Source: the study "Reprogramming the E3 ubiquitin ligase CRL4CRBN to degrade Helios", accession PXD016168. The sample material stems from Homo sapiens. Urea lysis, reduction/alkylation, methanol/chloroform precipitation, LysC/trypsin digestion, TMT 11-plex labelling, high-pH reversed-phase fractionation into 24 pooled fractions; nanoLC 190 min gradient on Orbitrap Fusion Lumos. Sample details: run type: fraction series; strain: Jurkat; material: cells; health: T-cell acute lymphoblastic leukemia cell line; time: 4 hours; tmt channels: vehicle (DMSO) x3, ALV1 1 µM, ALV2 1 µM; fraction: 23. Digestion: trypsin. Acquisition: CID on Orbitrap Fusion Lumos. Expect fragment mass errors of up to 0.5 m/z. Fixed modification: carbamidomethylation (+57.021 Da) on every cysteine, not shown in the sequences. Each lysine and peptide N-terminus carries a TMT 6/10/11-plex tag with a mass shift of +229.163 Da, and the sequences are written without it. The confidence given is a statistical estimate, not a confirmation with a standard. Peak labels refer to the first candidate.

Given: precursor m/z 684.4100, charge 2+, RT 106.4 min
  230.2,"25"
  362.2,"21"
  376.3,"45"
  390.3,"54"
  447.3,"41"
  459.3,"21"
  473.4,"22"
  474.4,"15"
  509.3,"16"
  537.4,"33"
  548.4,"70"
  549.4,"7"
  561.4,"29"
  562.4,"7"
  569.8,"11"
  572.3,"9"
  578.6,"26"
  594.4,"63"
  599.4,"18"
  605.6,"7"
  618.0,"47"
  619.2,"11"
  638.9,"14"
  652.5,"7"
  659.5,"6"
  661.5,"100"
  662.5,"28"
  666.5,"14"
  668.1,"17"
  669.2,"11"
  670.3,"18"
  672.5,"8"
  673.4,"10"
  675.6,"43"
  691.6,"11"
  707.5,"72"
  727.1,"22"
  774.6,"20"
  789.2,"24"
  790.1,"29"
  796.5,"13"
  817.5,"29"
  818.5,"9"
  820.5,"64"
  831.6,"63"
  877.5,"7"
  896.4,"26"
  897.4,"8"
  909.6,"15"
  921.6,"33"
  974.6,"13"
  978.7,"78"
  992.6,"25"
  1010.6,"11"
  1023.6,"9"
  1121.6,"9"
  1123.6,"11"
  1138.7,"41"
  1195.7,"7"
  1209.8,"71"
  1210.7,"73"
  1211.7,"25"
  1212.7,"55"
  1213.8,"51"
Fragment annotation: 362.2: a1, 376.3: y1, 390.3: b1, 447.3: y2, 509.3: a2, 537.4: b2, 548.4: y3, 549.4: y3 M+1, 594.4: b3, 661.5: y4, 662.5: y4 M+1, 675.6: p-H2O^2+, 707.5: b4, 774.6: y5, 820.5: b5, 831.6: y6, 921.6: b6, 974.6: b7-H2O, 978.7: y7, 992.6: b7
Best hit: CFGILTAK (0.99)
Modified residues: only the fixed ones
Calculated mass: 1366.8048 Da
Explained intensity: 49%
Cleavages seen: 7 of 7
Source protein: Endoribonuclease Dicer (DICER1, Q9UPY3)
Species: Homo sapiens
Precursor neutral mass: 1366.805 Da
Order not shown by the fragments: none